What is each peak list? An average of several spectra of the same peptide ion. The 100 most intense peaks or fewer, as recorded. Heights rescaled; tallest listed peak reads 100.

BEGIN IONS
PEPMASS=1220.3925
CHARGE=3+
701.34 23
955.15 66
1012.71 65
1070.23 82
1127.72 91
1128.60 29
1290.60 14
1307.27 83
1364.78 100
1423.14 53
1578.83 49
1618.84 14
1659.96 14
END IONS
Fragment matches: y(16)^2+ (955.15), y(17)^2+ (1012.71), y(18)^2+ (1070.23), y(19)^2+ (1127.72), y(22)^2+ (1307.27), y(23)^2+ (1364.78), y(27)-H3PO4^2+ (1578.83), y(27)-H2O^2+ or y(27)-NH3^2+ (1618.84), b(28)-H3PO4^2+ (1659.96)
Sequences that fit:
1. EYLS(ph)DEDDDEDDDDDDDDDDDDDDKEQEPK, probability 0.80
2. EY(ph)LSDEDDDEDDDDDDDDDDDDDDKEQEPK, probability 0.10
These differ only in where the modification sits.

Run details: The biological source of the sample is Plasmodium falciparum. Fragmentation was done with CID. Fragment tolerance: 0.5 m/z.